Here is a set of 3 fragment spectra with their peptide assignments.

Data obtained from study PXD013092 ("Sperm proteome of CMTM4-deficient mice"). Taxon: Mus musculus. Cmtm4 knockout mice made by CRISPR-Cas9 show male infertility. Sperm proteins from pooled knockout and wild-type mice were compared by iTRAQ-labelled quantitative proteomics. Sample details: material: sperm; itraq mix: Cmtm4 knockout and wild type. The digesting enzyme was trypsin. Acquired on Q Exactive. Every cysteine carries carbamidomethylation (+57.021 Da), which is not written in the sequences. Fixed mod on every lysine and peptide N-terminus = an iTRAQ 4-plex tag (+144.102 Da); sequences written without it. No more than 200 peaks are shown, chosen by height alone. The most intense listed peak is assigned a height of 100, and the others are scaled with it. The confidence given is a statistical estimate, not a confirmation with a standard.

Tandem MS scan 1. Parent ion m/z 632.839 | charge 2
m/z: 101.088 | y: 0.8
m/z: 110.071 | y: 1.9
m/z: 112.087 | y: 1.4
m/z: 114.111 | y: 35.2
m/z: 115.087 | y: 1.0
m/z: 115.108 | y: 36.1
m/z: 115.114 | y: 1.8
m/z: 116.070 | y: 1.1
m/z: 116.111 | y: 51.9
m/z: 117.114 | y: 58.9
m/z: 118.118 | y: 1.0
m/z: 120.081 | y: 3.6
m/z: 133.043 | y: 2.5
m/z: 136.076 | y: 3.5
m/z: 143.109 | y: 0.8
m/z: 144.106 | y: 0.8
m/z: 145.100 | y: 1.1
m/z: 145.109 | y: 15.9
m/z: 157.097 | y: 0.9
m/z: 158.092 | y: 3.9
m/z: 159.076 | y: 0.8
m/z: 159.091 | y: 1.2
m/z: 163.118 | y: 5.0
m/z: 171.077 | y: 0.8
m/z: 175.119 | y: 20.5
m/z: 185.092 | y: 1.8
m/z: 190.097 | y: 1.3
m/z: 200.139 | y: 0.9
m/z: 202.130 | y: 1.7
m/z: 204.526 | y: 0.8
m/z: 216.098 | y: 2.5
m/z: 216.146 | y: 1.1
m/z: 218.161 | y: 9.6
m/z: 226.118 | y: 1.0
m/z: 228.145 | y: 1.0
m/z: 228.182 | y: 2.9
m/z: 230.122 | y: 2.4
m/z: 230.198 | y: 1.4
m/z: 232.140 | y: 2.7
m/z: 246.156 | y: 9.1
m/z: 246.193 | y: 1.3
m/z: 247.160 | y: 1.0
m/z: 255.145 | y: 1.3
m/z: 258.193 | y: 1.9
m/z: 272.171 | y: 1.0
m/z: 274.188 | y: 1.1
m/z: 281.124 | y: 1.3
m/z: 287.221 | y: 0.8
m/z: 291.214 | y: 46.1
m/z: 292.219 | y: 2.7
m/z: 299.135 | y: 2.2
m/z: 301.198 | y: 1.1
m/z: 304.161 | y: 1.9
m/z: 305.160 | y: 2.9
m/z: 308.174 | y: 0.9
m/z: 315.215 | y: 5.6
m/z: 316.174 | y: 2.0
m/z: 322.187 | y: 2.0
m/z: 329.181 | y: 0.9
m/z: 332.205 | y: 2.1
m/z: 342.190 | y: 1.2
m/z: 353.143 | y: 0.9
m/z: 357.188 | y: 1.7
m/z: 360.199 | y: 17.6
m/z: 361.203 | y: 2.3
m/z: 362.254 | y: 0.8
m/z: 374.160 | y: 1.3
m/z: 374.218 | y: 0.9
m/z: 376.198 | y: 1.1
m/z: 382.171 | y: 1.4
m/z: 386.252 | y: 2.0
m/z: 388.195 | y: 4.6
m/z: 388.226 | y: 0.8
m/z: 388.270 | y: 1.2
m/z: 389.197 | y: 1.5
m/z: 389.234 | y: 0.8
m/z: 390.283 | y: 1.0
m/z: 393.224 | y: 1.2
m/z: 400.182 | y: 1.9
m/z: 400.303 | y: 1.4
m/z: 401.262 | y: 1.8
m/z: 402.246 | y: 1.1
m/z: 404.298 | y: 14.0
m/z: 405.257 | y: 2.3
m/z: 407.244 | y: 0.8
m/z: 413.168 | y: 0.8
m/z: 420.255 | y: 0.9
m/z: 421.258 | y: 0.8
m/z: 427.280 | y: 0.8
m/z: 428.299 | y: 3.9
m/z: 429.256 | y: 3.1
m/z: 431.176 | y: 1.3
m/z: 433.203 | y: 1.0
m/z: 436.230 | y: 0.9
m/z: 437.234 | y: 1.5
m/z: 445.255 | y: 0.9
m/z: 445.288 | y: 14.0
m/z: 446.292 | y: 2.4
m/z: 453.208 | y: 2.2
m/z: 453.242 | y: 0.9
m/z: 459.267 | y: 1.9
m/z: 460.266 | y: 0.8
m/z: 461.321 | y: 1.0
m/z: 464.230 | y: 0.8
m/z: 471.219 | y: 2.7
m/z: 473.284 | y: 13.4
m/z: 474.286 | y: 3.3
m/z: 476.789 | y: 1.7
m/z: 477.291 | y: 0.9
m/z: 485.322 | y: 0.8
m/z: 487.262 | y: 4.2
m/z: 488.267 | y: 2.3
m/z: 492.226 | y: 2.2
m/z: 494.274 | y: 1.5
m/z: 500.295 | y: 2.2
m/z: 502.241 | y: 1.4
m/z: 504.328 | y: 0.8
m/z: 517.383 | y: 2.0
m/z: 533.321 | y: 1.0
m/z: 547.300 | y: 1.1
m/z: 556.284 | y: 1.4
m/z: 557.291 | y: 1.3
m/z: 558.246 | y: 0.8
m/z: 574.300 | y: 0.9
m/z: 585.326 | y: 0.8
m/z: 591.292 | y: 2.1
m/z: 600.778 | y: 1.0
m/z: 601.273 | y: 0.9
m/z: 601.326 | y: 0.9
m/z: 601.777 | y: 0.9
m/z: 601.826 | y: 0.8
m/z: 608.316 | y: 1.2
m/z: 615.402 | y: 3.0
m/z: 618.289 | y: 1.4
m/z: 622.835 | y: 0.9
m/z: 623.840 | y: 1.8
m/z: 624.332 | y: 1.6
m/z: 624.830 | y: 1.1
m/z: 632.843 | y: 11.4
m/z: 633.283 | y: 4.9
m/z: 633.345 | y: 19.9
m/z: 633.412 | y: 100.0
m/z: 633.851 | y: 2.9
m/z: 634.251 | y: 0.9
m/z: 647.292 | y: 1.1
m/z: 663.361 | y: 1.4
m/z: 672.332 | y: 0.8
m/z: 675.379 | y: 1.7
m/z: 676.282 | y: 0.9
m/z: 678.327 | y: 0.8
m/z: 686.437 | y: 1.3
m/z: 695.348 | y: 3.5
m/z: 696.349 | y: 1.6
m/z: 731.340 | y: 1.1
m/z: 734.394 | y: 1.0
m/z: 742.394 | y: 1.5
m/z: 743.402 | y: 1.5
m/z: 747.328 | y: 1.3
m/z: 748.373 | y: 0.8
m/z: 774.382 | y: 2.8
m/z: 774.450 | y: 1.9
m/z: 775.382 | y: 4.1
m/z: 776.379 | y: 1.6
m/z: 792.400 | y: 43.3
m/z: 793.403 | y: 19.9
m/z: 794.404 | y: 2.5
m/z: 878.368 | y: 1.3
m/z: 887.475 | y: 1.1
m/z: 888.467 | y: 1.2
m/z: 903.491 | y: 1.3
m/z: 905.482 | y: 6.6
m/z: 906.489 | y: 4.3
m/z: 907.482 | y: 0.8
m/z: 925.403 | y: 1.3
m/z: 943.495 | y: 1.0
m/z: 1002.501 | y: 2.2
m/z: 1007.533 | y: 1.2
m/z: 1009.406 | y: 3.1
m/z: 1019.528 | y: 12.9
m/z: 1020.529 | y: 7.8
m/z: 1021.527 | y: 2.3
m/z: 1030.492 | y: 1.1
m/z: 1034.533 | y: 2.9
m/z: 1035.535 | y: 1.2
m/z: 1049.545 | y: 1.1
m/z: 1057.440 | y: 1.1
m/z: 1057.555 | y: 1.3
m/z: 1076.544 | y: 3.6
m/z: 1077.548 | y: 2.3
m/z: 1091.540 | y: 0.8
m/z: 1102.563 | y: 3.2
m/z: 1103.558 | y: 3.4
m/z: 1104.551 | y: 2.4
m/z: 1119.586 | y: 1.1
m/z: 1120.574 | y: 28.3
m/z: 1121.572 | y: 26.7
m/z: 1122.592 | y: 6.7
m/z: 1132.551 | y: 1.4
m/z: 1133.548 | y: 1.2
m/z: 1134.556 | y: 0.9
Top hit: TNLPSNTAFR
ID confidence: 0.99
Interpreted peaks: 112.087 [imm. R-NH3]; 114.111 [reporter]; 115.108 [reporter]; 115.114 [reporter]; 116.111 [reporter]; 117.114 [reporter]; 118.118 [reporter+i]; 120.081 [imm. F]; 145.109 [tag ion]; 157.097 [int. PS-CO]; 158.092 [y1-NH3]; 175.119 [y1]; 185.092 [int. PS]; 216.098 [int. NT]; 218.161 [a1]; 246.156 [b1]; 247.160 [b1+i]; 281.124 [int. PSN-H2O]; 299.135 [int. PSN]; 305.160 [y2-NH3]; 322.187 [y2]; 332.205 [a2]; 342.190 [b2-H2O]; 360.199 [b2]; 361.203 [b2+i]; 376.198 [y3-NH3]; 393.224 [y3]; 400.182 [int. PSNT]; 445.288 [a3]; 446.292 [a3+i]; 453.242 [y8²⁺]; 471.219 [int. PSNTA]; 473.284 [b3]; 474.286 [b3+i]; 494.274 [y4]; 591.292 [y5-NH3]; 608.316 [y5]; 618.289 [int. PSNTAF]; 623.840 [precursor-H2O²⁺]; 624.332 [precursor-NH3²⁺]; 624.830 [precursor-NH3²⁺+i]; 632.843 [precursor²⁺]; 678.327 [y6-NH3]; 695.348 [y6]; 696.349 [y6+i]; 774.382 [y7-H2O]; 792.400 [y7]; 793.403 [y7+i]; 794.404 [y7+2i]; 887.475 [y8-H2O]; 905.482 [y8]; 906.489 [y8+i]; 943.495 [b8]; 1002.501 [y9-NH3]; 1019.528 [y9]; 1020.529 [y9+i]; 1021.527 [y9+2i]

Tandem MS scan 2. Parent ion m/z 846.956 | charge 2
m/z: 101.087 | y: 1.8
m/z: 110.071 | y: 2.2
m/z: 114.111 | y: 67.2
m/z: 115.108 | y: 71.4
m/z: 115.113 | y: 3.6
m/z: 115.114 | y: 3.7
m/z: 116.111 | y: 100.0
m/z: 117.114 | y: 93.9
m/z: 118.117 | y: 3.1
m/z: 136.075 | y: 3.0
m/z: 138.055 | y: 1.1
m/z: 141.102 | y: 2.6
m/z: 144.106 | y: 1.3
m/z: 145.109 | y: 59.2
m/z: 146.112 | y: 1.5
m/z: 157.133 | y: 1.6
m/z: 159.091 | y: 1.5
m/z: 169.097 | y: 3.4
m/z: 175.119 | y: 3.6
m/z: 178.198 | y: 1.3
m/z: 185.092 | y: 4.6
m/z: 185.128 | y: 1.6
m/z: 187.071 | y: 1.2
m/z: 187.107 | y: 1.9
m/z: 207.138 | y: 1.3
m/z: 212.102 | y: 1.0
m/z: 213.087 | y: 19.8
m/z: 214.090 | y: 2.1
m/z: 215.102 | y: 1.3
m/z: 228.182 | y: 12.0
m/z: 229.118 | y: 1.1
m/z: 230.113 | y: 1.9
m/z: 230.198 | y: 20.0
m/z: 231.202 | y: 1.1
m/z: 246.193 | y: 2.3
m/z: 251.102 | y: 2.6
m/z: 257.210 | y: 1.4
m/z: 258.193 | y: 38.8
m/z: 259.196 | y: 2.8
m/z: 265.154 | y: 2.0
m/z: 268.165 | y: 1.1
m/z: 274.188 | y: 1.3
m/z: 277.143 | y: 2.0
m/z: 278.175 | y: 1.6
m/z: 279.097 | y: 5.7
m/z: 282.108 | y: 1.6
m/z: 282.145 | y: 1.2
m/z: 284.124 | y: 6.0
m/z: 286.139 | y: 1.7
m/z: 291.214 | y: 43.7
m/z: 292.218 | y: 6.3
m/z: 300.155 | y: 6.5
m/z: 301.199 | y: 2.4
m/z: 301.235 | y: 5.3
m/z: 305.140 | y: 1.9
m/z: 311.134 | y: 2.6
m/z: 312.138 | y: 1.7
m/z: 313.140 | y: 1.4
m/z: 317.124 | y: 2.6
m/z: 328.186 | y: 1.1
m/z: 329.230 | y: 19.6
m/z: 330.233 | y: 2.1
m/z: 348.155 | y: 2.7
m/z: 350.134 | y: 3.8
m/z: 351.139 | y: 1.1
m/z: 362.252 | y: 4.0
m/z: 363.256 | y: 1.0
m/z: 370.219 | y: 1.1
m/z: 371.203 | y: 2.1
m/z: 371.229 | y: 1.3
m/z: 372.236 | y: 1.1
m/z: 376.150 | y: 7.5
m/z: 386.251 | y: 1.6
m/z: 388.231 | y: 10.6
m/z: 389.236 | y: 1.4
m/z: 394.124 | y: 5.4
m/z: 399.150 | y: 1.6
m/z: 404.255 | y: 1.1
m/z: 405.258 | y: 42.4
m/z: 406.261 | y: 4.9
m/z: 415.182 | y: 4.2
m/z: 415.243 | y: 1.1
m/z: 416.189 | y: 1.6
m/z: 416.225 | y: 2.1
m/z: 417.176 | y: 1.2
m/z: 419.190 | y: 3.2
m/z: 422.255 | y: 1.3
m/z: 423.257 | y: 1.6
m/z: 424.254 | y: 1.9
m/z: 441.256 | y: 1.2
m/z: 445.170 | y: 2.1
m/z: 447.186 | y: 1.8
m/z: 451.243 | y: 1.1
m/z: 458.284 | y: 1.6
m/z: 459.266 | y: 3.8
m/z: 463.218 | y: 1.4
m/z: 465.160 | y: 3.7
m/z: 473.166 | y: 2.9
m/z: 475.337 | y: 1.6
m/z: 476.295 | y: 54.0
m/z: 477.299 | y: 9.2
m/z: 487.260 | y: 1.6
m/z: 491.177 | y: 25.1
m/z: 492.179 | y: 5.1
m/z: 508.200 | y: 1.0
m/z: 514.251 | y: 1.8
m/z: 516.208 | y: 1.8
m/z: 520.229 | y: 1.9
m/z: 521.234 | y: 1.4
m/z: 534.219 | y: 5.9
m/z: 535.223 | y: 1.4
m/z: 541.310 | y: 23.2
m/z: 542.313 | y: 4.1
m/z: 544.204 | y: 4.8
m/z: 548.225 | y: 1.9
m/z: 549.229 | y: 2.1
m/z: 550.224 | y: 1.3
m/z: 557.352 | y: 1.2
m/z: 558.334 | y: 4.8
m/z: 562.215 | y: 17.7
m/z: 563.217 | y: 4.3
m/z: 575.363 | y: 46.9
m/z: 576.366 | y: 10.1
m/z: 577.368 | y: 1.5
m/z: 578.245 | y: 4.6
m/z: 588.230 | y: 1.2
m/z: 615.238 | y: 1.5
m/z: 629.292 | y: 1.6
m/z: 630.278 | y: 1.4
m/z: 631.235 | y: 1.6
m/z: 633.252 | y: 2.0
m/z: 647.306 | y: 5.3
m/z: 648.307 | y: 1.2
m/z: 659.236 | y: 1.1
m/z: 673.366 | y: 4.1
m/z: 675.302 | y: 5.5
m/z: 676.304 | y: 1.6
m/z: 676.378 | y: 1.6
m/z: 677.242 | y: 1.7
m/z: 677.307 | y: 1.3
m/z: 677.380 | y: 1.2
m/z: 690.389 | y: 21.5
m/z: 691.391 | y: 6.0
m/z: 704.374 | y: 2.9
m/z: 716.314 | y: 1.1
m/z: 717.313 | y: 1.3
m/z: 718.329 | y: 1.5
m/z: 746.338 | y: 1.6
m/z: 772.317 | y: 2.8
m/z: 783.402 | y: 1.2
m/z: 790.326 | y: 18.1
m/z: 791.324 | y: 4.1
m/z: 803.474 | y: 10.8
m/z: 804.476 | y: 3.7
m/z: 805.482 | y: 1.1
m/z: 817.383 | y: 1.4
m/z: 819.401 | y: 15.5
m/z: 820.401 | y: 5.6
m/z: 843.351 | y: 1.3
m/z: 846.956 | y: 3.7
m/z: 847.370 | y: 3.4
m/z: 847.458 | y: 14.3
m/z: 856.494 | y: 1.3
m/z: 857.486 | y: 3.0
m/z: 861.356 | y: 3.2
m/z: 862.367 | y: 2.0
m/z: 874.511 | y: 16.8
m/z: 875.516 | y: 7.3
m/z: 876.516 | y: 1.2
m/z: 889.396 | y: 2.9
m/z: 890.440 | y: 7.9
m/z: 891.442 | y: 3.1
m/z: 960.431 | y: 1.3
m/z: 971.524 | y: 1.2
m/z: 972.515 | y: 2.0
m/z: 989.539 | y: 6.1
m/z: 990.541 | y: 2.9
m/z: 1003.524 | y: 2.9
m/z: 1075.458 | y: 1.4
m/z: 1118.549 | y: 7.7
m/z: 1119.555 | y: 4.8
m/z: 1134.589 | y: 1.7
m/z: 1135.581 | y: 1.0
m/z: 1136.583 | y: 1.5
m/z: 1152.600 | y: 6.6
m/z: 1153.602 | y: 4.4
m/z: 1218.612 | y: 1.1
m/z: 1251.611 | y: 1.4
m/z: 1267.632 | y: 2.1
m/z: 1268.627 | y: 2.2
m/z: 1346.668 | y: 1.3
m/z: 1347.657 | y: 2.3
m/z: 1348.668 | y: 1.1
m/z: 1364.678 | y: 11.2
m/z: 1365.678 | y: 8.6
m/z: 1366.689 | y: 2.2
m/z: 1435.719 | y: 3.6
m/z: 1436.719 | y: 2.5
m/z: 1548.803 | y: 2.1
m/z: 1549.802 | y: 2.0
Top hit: LAPDYDALDVANK
ID confidence: 0.99
Interpreted peaks: 114.111 [reporter]; 115.108 [reporter]; 115.113 [reporter]; 115.114 [reporter]; 116.111 [reporter]; 117.114 [reporter]; 118.117 [reporter+i]; 136.075 [imm. Y]; 141.102 [int. AP-CO]; 145.109 [tag ion]; 146.112 [tag ion+i]; 157.133 [int. AL-CO]; 169.097 [int. AP]; 185.092 [int. PD-CO]; 185.128 [int. AL]; 187.071 [int. DA]; 187.107 [int. DV-CO]; 213.087 [int. PD]; 214.090 [int. PD+i]; 215.102 [int. DV]; 229.118 [int. LD]; 230.198 [a1]; 231.202 [a1+i]; 251.102 [int. DY-CO]; 258.193 [b1]; 259.196 [b1+i]; 274.188 [y1-NH3]; 279.097 [int. DY]; 284.124 [int. APD]; 286.139 [int. DVA]; 291.214 [y1]; 292.218 [y1+i]; 300.155 [int. DAL]; 301.235 [a2]; 328.186 [int. LDV]; 329.230 [b2]; 330.233 [b2+i]; 350.134 [int. YDA]; 351.139 [int. YDA+i]; 376.150 [int. PDY]; 388.231 [y2-NH3]; 389.236 [y2-NH3+i]; 394.124 [int. DYD]; 405.258 [y2]; 406.261 [y2+i]; 415.182 [int. DALD]; 416.189 [int. DALD+i]; 447.186 [int. APDY]; 458.284 [y3-H2O]; 459.266 [y3-NH3]; 463.218 [int. YDAL]; 465.160 [int. DYDA]; 476.295 [y3]; 477.299 [y3+i]; 491.177 [int. PDYD]; 492.179 [int. PDYD+i]; 541.310 [b4]; 542.313 [b4+i]; 557.352 [y4-H2O]; 558.334 [y4-NH3]; 562.215 [int. PDYDA]; 563.217 [int. PDYDA+i]; 575.363 [y4]; 576.366 [y4+i]; 577.368 [y4+2i]; 673.366 [y5-NH3]; 675.302 [int. PDYDAL]; 676.304 [int. PDYDAL+i]; 676.378 [a5]; 677.307 [int. PDYDAL+2i]; 677.380 [a5+i]; 690.389 [y5]; 691.391 [y5+i]; 704.374 [b5]; 803.474 [y6]; 804.476 [y6+i]; 805.482 [y6+2i]; 819.401 [b6]; 820.401 [b6+i]; 846.956 [precursor²⁺]; 856.494 [y7-H2O]; 857.486 [y7-NH3]; 874.511 [y7]; 875.516 [y7+i]; 876.516 [y7+2i]; 890.440 [b7]; 891.442 [b7+i]; 971.524 [y8-H2O]; 972.515 [y8-NH3]; 989.539 [y8]; 990.541 [y8+i]; 1003.524 [b8]; 1118.549 [b9]; 1119.555 [b9+i]; 1134.589 [y9-H2O]; 1152.600 [y9]; 1153.602 [y9+i]; 1267.632 [y10]; 1268.627 [y10+i]; 1346.668 [y11-H2O]; 1347.657 [y11-NH3]; 1348.668 [y11-NH3+i]; 1364.678 [y11]; 1365.678 [y11+i]; 1366.689 [y11+2i]; 1435.719 [y12]; 1436.719 [y12+i]

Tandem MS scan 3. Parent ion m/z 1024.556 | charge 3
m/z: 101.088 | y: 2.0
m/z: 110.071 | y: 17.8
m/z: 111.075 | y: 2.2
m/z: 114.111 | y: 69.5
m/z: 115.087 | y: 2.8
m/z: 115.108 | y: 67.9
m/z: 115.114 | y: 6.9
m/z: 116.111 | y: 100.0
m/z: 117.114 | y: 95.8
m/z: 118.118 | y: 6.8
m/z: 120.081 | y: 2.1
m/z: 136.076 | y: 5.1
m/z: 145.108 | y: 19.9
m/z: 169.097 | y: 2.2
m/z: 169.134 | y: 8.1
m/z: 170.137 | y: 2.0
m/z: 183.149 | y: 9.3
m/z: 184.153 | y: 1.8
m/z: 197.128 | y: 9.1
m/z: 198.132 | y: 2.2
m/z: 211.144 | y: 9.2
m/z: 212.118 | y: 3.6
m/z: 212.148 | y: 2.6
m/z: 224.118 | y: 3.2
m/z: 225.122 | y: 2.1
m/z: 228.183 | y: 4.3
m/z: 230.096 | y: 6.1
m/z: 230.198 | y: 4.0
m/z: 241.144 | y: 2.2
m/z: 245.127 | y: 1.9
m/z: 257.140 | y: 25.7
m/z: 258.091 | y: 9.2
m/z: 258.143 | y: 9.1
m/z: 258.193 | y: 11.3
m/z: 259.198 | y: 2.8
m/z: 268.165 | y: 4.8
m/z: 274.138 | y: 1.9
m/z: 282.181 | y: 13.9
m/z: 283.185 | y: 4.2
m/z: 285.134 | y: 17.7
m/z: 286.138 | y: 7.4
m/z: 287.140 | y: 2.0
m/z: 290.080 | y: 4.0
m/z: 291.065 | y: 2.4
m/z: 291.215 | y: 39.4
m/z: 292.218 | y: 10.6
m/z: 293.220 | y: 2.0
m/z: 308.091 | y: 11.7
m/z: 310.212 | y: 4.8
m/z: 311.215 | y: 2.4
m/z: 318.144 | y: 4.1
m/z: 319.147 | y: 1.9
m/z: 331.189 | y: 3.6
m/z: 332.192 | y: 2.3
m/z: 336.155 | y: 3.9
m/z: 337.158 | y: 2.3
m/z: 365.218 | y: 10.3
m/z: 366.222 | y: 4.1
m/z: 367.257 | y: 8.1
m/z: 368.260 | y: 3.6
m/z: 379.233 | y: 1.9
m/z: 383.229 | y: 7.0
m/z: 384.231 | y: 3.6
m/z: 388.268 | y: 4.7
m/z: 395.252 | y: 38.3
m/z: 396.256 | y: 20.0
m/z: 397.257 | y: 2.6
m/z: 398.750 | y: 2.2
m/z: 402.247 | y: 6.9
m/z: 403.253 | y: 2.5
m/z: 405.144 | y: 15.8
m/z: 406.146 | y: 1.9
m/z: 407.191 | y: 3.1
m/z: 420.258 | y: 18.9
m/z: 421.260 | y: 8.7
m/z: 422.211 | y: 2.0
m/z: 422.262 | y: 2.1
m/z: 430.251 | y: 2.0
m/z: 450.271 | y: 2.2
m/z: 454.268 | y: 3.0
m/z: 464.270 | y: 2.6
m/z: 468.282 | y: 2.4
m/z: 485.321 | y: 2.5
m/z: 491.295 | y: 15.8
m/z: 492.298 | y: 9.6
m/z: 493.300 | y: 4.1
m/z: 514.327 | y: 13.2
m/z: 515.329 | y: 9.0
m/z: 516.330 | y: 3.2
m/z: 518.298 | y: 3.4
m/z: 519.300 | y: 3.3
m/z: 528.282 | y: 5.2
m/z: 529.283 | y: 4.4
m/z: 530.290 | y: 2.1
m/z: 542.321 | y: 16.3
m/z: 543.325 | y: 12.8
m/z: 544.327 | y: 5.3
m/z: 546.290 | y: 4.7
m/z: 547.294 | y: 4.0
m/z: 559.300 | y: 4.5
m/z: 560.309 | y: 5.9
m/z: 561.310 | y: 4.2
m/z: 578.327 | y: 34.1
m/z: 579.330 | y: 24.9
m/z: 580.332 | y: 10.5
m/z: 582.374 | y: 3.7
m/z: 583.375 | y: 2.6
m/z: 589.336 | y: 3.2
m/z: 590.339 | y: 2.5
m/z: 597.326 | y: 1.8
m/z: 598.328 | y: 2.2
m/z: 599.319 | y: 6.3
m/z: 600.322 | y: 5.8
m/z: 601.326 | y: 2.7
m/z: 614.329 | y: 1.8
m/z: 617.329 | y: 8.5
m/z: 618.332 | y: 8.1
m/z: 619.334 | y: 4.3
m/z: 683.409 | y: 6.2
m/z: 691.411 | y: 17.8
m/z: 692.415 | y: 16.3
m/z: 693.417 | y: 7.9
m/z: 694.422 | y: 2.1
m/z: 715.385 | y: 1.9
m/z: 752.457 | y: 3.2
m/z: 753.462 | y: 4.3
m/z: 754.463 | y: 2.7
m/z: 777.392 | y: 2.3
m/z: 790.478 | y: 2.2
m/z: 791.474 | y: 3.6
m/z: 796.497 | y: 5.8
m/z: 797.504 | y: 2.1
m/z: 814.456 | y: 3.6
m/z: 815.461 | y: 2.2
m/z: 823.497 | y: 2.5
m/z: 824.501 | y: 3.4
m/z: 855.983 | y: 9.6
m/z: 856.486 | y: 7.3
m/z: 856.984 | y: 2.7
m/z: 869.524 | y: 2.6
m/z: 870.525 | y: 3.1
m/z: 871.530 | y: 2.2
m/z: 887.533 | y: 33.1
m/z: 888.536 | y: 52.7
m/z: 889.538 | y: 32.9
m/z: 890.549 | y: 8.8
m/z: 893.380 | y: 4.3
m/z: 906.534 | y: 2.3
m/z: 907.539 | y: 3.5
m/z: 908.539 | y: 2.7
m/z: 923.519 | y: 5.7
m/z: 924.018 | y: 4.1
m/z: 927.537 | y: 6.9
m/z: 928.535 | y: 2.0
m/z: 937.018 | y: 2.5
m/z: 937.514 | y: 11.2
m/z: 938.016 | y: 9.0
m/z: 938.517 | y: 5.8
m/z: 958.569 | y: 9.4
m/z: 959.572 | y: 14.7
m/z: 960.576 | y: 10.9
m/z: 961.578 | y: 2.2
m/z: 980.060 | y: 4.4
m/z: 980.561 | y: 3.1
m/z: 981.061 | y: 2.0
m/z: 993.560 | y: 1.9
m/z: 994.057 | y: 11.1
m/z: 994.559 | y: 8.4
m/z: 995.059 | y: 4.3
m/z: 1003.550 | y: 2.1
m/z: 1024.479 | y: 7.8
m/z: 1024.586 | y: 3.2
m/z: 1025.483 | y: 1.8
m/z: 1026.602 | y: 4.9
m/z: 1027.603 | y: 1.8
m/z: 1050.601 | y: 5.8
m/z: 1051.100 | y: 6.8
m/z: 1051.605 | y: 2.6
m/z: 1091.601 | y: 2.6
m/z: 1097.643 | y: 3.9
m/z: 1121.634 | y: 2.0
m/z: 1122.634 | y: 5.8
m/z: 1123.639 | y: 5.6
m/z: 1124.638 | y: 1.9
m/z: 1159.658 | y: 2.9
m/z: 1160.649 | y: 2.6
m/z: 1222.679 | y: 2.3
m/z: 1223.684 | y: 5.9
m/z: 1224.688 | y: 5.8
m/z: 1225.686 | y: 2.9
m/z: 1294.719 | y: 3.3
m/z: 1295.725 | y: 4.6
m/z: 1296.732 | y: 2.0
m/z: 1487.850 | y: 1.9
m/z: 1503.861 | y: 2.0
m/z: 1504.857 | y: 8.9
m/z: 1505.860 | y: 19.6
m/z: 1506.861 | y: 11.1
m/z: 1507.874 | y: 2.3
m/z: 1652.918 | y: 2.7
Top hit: KHEIMVAPDKEYLLIVIQNPCE
ID confidence: 0.95
Interpreted peaks: 110.071 [imm. H]; 111.075 [imm. H+i]; 114.111 [reporter]; 115.108 [reporter]; 115.114 [reporter]; 116.111 [reporter]; 117.114 [reporter]; 118.118 [reporter+i]; 136.076 [imm. Y]; 145.108 [tag ion]; 290.080 [y2-H2O]; 308.091 [y2]; 398.750 [b4²⁺]; 405.144 [y3]; 406.146 [y3+i]; 464.270 [b5²⁺]; 589.336 [b8-NH3²⁺]; 683.409 [b3]; 796.497 [b4]; 797.504 [b4+i]; 855.983 [b11²⁺]; 856.486 [b11²⁺+i]; 856.984 [b11²⁺+2i]; 927.537 [b5]; 928.535 [b5+i]; 937.514 [b12²⁺]; 938.016 [b12²⁺+i]; 938.517 [b12²⁺+2i]; 994.057 [b13²⁺]; 994.559 [b13²⁺+i]; 995.059 [b13²⁺+2i]; 1026.602 [b6]; 1027.603 [b6+i]; 1050.601 [b14²⁺]; 1051.100 [b14²⁺+i]; 1051.605 [b14²⁺+2i]; 1097.643 [b7]